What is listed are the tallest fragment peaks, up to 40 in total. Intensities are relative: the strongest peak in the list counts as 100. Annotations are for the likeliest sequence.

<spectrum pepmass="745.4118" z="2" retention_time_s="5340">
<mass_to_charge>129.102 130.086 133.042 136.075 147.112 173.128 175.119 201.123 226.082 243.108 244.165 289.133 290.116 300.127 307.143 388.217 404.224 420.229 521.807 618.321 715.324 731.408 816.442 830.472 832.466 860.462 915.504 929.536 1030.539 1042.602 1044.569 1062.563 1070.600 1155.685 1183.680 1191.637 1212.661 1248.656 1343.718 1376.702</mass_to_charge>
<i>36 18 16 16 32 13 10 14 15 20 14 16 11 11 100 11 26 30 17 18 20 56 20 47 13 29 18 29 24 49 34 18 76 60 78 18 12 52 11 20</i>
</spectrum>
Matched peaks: 147.112 [y1 +K] | 307.143 [y2 +C[Carbamidomethyl]] | 420.229 [y3 +I] | 915.504 [y7] | 1062.563 [y8 +F] | 731.408 [b7] | 860.462 [b8 +E] | 1070.600 [b10 +PI] | 1183.680 [b11 +I] | 1343.718 [b12 +C[Carbamidomethyl]] | 129.102 [y1-H2O] | 130.086 [y1-NH3] | 289.133 [y2-H2O] | 290.116 [y2-NH3] | 1044.569 [y8-H2O] | 832.466 [a8] | 1042.602 [a10] | 1155.685 [a11] | 173.128 [int TV-CO] | 201.123 [int TV] | 133.042 [imm(C(cam))]
Call: LGGTVFREPIIC[Carbamidomethyl]K [almost certain, 99%]
Modifications: carbamidomethylation on C12 | Formula: C67H112N18O18S | Calculated monoisotopic mass: 1488.8123 Da | Mass error: -2.2 ppm | Explained intensity: 65% | Bond coverage: 7 of 12 | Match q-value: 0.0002 | Termini: one end was not made by the enzyme | Residues the ladder does not order: L1-V5, P9-I10

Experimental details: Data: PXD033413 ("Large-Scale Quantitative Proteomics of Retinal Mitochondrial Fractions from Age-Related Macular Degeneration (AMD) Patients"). The sample was sourced from Homo sapiens. Sample details: material: retinal pigment epithelium, organelle-enriched fraction; clinical group: no AMD (Minnesota Grading System stage 1). enzyme=trypsin. Instrument of acquisition: Orbitrap Fusion Lumos.